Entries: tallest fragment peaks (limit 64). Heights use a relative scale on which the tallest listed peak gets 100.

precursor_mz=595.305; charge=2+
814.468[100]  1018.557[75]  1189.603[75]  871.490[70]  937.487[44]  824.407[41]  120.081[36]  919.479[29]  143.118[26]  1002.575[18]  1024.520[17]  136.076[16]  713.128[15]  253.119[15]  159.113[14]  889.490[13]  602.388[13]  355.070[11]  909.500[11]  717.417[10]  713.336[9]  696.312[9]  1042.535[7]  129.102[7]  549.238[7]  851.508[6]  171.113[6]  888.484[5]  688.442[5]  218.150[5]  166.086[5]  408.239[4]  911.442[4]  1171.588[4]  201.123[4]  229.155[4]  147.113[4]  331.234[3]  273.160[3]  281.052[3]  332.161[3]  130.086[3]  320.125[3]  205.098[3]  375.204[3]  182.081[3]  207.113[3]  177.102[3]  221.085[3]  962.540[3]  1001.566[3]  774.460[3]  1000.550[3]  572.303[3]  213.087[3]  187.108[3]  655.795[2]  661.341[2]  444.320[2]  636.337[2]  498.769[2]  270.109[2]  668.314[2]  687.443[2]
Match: YNRDFKISF (prob. 0.99)
PTMs: none
Theoretical neutral mass: 1188.5928 Da
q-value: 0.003
Protein: Helicase MOV-10 (MOV10, Q9HCE1)
Position in protein: 39-47
Organism: Homo sapiens
Measured neutral mass: 1188.595 Da
Peak identities:
* 120.08 = F immonium
* 136.08 = Y immonium
* 166.09 = y1
* 253.12 = y2
* 549.24 = b4
* 668.31 = a5
* 696.31 = b5
* 824.41 = b6
* 909.50 = a7
* 919.48 = b7-H2O
* 937.49 = b7
* 1024.52 = b8
* 1189.60 = precursor

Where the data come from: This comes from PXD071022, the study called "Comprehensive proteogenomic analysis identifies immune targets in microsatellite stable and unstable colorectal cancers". This one is from Homo sapiens. Recorded for this sample: material: primary tumor tissue (colon); clinical group: colorectal adenocarcinoma; extract: HLA class I peptides (W6/32 immunoprecipitation). The spectra come from peptides that were not subjected to protease digestion. Acquired on Orbitrap Ascend.